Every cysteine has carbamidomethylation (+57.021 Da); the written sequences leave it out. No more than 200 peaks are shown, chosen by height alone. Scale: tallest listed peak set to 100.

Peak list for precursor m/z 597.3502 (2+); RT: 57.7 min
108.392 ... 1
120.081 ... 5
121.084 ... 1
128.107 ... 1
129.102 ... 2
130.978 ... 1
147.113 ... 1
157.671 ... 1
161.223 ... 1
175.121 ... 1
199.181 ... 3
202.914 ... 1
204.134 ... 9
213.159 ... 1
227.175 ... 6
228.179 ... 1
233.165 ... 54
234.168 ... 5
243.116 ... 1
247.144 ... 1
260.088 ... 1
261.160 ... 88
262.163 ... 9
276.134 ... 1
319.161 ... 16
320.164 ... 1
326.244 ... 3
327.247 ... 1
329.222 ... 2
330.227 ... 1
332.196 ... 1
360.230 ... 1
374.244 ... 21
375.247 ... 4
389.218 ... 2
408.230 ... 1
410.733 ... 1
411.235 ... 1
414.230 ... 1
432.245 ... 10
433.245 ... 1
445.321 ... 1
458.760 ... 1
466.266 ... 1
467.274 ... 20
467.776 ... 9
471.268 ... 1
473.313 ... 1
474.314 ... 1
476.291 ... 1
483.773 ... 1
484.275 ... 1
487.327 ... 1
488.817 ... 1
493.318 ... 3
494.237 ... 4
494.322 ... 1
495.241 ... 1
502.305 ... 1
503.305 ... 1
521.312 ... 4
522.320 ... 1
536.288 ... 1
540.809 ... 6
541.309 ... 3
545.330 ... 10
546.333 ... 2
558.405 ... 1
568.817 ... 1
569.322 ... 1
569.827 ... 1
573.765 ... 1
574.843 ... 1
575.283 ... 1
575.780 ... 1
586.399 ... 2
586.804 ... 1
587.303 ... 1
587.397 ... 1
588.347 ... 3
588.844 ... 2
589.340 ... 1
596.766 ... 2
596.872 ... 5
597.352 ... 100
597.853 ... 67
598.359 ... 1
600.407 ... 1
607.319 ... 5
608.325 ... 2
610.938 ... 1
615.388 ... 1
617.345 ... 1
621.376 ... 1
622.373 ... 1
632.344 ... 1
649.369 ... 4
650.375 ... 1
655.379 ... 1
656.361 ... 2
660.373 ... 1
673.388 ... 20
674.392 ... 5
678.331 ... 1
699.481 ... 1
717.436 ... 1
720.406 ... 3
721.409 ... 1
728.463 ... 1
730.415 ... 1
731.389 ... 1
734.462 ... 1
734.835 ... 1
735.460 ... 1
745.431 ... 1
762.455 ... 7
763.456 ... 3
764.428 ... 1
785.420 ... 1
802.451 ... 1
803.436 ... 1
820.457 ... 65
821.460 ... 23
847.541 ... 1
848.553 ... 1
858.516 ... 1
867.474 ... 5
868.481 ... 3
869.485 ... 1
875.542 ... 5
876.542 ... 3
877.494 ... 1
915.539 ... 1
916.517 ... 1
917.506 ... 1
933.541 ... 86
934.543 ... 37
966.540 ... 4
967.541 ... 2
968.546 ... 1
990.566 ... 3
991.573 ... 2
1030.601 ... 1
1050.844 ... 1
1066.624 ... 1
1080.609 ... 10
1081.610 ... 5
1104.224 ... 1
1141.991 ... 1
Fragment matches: y_1 +K = 147.113; y_2 +G = 204.134; y_3 +D = 319.161; y_4 +I = 432.245; y_5 +L = 545.330; y_6 +Q = 673.388; y_7 +F = 820.457; y_7 2+ = 410.733; y_8 +I = 933.541; y_8 2+ = 467.274; y_9 +F = 1080.609; y_9 2+ = 540.809; b_2 +LF = 261.160; b_3 +I = 374.244; b_4 +F = 521.312; b_5 +Q = 649.369; b_6 +L = 762.455; b_7 +I = 875.542; b_8 +D = 990.566; y_1-H2O = 129.102; y_4-H2O = 414.230; y_6-H2O = 655.379; y_6-NH3 = 656.361; y_7-H2O = 802.451; y_7-NH3 = 803.436; y_8-NH3 = 916.517; y_8-NH3 2+ = 458.760; b_5-NH3 = 632.344; b_6-NH3 = 745.431; b_7-NH3 = 858.516; a_2 = 233.165; a_4 = 493.318; a_5 = 621.376; a_6 = 734.462; a_7 = 847.541; parent-H2O 2+ = 588.347; parent 2+ = 597.352; int LI-CO = 199.181; int LI = 227.175; int FQ = 276.134; int IFQ = 389.218; int FIF = 408.230; int IFQL = 502.305; int FIFQ = 536.288; immonium F = 120.081; immonium F M+1 = 121.084; int LI M+1 = 228.179; a_2 M+1 = 234.168; b_2 M+1 = 262.163; y_3 M+1 = 320.164; b_3 M+1 = 375.247; y_7 2+ M+1 = 411.235; y_4 M+1 = 433.245; y_8 2+ M+1 = 467.776; a_4 M+1 = 494.322; int IFQL M+1 = 503.305; b_4 M+1 = 522.320; y_9 2+ M+1 = 541.309; y_5 M+1 = 546.333; parent-H2O 2+ M+1 = 588.844; parent 2+ M+1 = 597.853; parent 2+ M+2 = 598.359; b_5 M+1 = 650.375; y_6 M+1 = 674.392; a_6 M+1 = 735.460; b_6 M+1 = 763.456; y_7 M+1 = 821.460; b_7 M+1 = 876.542; y_8 M+1 = 934.543; b_8 M+1 = 991.573; y_9 M+1 = 1081.610
Peptide call: LFIFQLIDGK (almost certain, 99%)
Modified residues: none
Precursor error: +0.2 ppm

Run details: Recorded for this sample: run type: standard. Ion dissociation was performed by HCD. Material: synthetic peptides.